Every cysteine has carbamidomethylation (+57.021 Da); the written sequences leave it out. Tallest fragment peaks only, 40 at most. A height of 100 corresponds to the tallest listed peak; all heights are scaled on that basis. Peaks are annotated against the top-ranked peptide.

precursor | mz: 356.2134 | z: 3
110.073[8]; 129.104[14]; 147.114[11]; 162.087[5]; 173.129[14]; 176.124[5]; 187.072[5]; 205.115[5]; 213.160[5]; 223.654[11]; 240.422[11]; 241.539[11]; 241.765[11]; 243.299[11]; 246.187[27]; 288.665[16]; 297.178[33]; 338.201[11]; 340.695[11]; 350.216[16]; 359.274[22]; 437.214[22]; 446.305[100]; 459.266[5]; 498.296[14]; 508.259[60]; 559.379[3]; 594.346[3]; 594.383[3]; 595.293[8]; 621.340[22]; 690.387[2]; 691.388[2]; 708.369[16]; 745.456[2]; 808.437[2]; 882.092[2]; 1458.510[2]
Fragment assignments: 446.305 y4, 508.259 b5, 246.187 y2, 359.274 y3, 437.214 b4, 621.340 b6, 350.216 p-18^3, 708.369 b7, 129.104 y1-18, 498.296 y9^2, 147.114 y1, 223.654 y4^2, 110.073 immonium H, 187.072 internal-DA, 213.160 internal-IV, 559.379 y5, 745.456 y7
Possible peptides:
  ALHDALSIVK, probability 0.99
PTMs: none; Calculated mass: 1065.6182 Da; Precursor error: +0.1 ppm; Share of listed intensity explained: 67%; Backbone bonds with an ion: 8 of 9; Protein's organism: Cicer arietinum; Measured neutral mass: 1065.618 Da; Stretches of unproven order: L2-H3

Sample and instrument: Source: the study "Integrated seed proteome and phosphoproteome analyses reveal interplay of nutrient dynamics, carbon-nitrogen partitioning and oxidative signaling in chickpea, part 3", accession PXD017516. Biological source: Cicer arietinum. The proteins were cleaved with trypsin. The measurements were made on TripleTOF 6600.